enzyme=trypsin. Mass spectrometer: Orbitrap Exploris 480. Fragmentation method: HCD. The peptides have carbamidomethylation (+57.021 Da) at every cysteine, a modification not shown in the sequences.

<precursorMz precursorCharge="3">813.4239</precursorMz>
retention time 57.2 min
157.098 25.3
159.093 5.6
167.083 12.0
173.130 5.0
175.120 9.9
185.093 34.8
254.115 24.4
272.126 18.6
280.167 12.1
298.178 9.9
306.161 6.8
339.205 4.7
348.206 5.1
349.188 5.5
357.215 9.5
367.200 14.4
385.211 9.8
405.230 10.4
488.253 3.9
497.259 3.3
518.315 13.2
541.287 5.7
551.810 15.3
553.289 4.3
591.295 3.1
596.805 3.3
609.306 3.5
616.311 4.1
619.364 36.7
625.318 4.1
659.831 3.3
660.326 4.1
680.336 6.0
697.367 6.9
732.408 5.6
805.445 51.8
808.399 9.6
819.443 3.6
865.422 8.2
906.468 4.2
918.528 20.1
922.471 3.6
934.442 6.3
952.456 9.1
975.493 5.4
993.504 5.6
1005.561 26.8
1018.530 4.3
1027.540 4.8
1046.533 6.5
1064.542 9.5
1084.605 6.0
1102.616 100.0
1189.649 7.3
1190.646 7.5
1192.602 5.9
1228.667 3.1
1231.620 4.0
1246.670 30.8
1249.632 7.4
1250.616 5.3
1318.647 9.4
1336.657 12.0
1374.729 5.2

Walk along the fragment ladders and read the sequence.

The precursor, m/z 813.4239 with charge state 3+, has neutral mass 2437.250 Da.

y series from the C-terminal end, starting value H2O + H+ (19.018):
y1 175.120: +156.102 = R
y2 306.161: +131.041 = M
y3 405.230: +99.069 = V
y4 518.315: +113.085 = L/I
y5 619.364: +101.049 = T
y6 805.445: +186.081 = W
y7 918.528: +113.083 = L/I
y8 1005.561: +87.033 = S
y9 1102.616: +97.055 = P
y10 1189.649: +87.033 = S
y11 1246.670: +57.021 = G
y12 1374.729: +128.059 = Q
From the end of the y ladder to the whole peptide (MH+): 1063.53 = residues left unassigned

From a start of one proton (1.007), the b ions read from the N-terminal end:
b2 185.093: +184.086 = tentatively P + S, order unknown
b3 272.126: +87.033 = S
b4 385.211: +113.085 = L/I
b 732.408: +347.197 = residues left unassigned
b 819.443: +87.035 = S
b 906.468: +87.025 = S
b 993.504: +87.036 = S
b 1064.542: +71.038 = A
b 1192.602: +128.060 = Q
b 1249.632: +57.030 = G
b 1336.657: +87.025 = S

Combined: <184.086>SL<347.197>SSSAQGSPSLWTLVMR. These steps give only the mass of each gap. I and L are not distinguished.

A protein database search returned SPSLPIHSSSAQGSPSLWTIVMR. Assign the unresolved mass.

- SP: calculated 184.085, observed 184.086
- PIH: calculated 347.196, observed 347.197
Peptide mass: 2437.242 Da (calculated).

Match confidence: almost certain, 99%
Peak identities: 157.10 is a2, 159.09 is imm W, 167.08 is b2-H2O, 175.12 is y1, 185.09 is b2, 254.12 is b3-H2O, 272.13 is b3, 280.17 is int PSL-H2O, 298.18 is int PSL, 306.16 is y2, 348.21 is int PIH, 357.22 is a4, 367.20 is b4-H2O, 385.21 is b4, 405.23 is y3, 488.25 is b10-H2O++, 497.26 is b10++, 518.32 is y4, 551.81 is y9++, 596.81 is b12++, 609.31 is int PIHSSS, 616.31 is b13-H2O++, 619.36 is y5, 625.32 is b13++, 659.83 is b14-H2O++, 660.33 is b14-NH3++, 732.41 is b7, 805.45 is y6, 819.44 is b8, 906.47 is b9, 918.53 is y7, 922.47 is y17++, 975.49 is b10-H2O, 993.50 is b10, 1005.56 is y8, 1018.53 is y19-H2O++, 1027.54 is y19++, 1046.53 is b11-H2O, 1064.54 is b11, 1084.61 is y9-H2O, 1102.62 is y9, 1189.65 is y10, 1190.65 is y10 isotope, 1192.60 is b12, 1228.67 is y11-H2O, 1231.62 is b13-H2O, 1246.67 is y11, 1249.63 is b13, 1318.65 is b14-H2O, 1336.66 is b14, 1374.73 is y12